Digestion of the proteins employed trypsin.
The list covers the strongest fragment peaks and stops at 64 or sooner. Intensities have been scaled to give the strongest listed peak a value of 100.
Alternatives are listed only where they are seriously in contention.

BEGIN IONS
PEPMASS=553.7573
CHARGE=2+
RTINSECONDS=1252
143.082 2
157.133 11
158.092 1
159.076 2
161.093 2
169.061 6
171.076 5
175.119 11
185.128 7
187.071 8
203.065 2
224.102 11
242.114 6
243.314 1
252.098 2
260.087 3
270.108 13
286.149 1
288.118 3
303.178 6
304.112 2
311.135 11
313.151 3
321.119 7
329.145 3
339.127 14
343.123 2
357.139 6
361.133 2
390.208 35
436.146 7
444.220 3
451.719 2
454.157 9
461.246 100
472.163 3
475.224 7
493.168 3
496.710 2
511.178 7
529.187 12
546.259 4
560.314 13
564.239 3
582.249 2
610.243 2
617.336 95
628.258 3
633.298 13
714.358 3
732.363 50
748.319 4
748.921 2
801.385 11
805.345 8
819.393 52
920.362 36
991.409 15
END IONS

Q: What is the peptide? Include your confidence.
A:
* EGTSDGVASQR | 99%

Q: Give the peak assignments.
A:
- 158.092: y1-NH3
- 159.076: a2
- 169.061: b2-H2O
- 175.119: y1
- 187.071: b2
- 203.065: int(SD)
- 260.087: int(SDG)
- 270.108: b3-H2O
- 286.149: y2-NH3
- 288.118: b3
- 303.178: y2
- 304.112: int(TSD)
- 357.139: b4-H2O
- 361.133: int(GTSD)
- 390.208: y3
- 444.220: y4-NH3
- 451.719: y9-H2O^2+
- 461.246: y4
- 472.163: b5-H2O
- 529.187: b6-H2O
- 560.314: y5
- 617.336: y6
- 628.258: b7-H2O
- 714.358: y7-H2O
- 732.363: y7
- 801.385: y8-H2O
- 819.393: y8

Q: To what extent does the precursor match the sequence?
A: Calculation gives m/z 553.7573, hence an error of +0.1 ppm.